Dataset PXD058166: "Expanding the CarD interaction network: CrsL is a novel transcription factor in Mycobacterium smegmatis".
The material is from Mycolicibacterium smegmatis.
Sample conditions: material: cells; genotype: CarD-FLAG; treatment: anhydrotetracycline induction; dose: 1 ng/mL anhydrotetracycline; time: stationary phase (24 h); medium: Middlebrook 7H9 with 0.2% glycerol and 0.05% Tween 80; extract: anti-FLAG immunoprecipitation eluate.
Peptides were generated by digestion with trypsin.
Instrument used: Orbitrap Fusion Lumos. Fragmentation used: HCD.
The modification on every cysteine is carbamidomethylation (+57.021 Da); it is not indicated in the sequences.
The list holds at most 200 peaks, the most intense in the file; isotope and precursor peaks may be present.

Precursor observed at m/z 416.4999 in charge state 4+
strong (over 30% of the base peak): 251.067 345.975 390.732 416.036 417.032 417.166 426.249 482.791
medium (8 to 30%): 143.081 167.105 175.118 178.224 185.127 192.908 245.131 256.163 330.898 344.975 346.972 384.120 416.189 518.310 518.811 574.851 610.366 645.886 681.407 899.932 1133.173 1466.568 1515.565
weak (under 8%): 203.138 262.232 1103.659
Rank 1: STIAAALALALAAHGRR
Reliability: 99%
Mods: none
Monoisotopic mass: 1661.9689 Da
Intensity explained: 35%
Backbone bonds with an ion: 9 of 16
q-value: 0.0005
From protein: Anion-transporting ATPase (MSMEI_6033, I7FME3)
Position in protein: 34-50
Stretches of unproven order: S1-I3, L11-R16
Explained peaks: 175.118 = y(1); 390.732 = y(7)++; 426.249 = y(8)++; 482.791 = y(9)++; 518.310 = y(10)++; 574.851 = y(11)++; 610.366 = y(12)++; 645.886 = y(13)++; 681.407 = y(14)++; 143.081 = internal-AA; 185.127 = internal-IA; 256.163 = internal-IAA; 518.811 = y(10)++ iso1